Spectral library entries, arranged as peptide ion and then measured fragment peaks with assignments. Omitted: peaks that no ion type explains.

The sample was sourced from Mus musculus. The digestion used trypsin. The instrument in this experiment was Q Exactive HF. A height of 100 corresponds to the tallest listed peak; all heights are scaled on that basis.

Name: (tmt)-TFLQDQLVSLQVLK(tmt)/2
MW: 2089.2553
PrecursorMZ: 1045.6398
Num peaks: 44
101.072 9 imm Q
120.081 9 imm F
173.129 3 int(SL-CO)
201.124 5 int(SL)
230.170 100 tag ion
242.150 10 int(LQ)
244.093 11 int(QD)
303.223 13 a1
329.182 9 int(SLQ)
331.218 44 b1
357.178 9 int(LQD)
372.152 6 int(QDQ)
376.276 73 y1
428.251 6 int(QLVS)
450.292 18 a2
460.277 6 b2-H2O
478.287 51 b2
485.235 5 int(LQDQ)
489.361 44 y2
563.376 15 a3
588.429 20 y3
591.371 38 b3
691.435 6 a4
699.463 6 y4-NH3
716.488 15 y4
719.430 25 b4
816.444 4 b5-H2O
829.571 9 y5
834.457 69 b5
916.604 26 y6
934.521 11 a6
962.516 47 b6
1015.675 11 y7
1047.606 9 a7
1058.579 4 b7-NH3
1075.601 36 b7
1128.757 4 y8
1174.666 17 b8
1239.785 4 y9-NH3
1243.692 10 b9-H2O
1256.810 5 y9
1261.699 9 b9
1356.772 5 b10-H2O
1502.841 4 b11
Conf.: firm, 99%